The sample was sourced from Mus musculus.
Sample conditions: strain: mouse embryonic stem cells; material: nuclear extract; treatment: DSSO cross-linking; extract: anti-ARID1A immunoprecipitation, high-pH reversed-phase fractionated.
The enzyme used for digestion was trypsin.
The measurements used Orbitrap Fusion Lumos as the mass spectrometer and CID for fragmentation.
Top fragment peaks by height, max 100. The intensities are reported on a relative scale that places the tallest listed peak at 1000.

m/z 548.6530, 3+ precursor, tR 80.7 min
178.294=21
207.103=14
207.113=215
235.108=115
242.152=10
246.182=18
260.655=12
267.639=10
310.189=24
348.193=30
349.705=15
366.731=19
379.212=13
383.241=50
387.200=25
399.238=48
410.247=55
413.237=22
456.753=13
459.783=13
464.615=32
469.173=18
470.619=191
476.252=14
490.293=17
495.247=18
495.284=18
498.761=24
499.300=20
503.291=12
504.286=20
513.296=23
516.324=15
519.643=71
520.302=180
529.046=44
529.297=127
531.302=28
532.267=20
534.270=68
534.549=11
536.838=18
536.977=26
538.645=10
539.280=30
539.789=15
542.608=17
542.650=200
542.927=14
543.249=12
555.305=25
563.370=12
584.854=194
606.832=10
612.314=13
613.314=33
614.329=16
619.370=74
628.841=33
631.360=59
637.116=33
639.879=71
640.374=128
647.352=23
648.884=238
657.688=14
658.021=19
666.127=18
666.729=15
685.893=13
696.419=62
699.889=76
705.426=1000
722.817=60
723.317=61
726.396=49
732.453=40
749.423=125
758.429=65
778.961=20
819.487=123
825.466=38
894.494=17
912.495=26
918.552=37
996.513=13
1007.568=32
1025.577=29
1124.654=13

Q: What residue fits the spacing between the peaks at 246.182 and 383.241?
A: The gap amounts to 137.059; the matching residue is histidine (H) at residue mass 137.059.

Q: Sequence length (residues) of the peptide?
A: Peptide length = 14 residues.

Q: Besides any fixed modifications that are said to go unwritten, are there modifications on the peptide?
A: Negative.

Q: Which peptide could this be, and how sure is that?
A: SFIQHIVSLVHHVK, secure

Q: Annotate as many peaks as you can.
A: 705.426 = y(12)++, 648.884 = y(11)++, 207.113 = a(2), 542.650 = precursor-H2O+++, 584.854 = y(10)++, 470.619 = y(12)+++, 520.302 = y(4), 640.374 = y(11)-NH3++, 749.423 = b(13)++, 819.487 = y(7), 235.108 = b(2), 699.889 = b(12)++, 619.370 = y(5), 519.643 = y(13)+++, 639.879 = y(11)-H2O++, 696.419 = y(12)-H2O++, 631.360 = b(11)++, 410.247 = y(7)++, 383.241 = y(3), 726.396 = b(6), 732.453 = y(6), 825.466 = b(7), 918.552 = y(8), 613.314 = b(5), 1007.568 = b(9)-H2O, 348.193 = b(3), 1025.577 = b(9), 912.495 = b(8), 310.189 = y(5)++, 513.296 = b(9)++, 413.237 = b(7)++, 778.961 = y(13)++, 504.286 = b(9)-H2O++, 366.731 = y(6)++, 246.182 = y(2), 894.494 = b(8)-H2O, 516.324 = y(9)++, 476.252 = b(4), 379.212 = IQH internal, 1124.654 = b(10), 456.753 = b(8)++, 459.783 = y(8)++, 260.655 = y(4)++, 242.152 = IQ internal